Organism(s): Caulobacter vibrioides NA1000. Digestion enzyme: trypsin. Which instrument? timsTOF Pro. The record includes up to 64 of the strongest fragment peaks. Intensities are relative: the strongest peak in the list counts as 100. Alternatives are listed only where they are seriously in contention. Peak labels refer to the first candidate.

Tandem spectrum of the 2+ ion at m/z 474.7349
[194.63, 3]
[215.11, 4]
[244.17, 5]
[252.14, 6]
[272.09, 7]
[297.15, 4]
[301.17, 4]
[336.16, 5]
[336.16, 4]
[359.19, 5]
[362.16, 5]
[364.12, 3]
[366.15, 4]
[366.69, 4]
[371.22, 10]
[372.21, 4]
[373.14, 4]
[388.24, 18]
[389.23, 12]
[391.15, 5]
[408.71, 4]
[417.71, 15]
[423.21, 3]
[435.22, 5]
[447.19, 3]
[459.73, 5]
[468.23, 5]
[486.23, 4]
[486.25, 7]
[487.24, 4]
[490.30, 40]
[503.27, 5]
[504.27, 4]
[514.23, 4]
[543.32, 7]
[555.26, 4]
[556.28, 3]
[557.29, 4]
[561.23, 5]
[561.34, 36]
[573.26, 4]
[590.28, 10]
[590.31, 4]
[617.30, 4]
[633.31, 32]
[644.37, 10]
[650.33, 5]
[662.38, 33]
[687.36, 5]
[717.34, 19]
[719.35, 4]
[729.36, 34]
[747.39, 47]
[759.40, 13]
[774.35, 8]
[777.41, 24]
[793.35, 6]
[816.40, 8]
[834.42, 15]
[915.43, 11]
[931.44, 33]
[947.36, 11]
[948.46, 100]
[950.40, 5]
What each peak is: 252.14 (y4++) | 371.22 (y3-NH3) | 388.24 (y3) | 408.71 (y7-H2O++) | 417.71 (y7++) | 447.19 (int(SPFD)) | 486.25 (y4-NH3) | 561.23 (b5) | 633.31 (y5-NH3) | 650.33 (y5) | 729.36 (y6-H2O) | 747.39 (y6) | 774.35 (b7) | 816.40 (y7-H2O) | 834.42 (y7) | 948.46 (parent)
Peptide call: NSPFDGRR
Assignment confidence: confident
PTMs: none | Calculated mass: 947.4573 Da | Precursor mass error: -2.2 ppm | Bonds covered: 6 of 7 | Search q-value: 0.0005 | Source protein: Dihydroorotase (CCNA_02526, A0A0H3CAV9) | Position in protein: 406-413 | Taxon: Caulobacter vibrioides | Observed mass: 947.455 Da | Order not shown by the fragments: G6-R7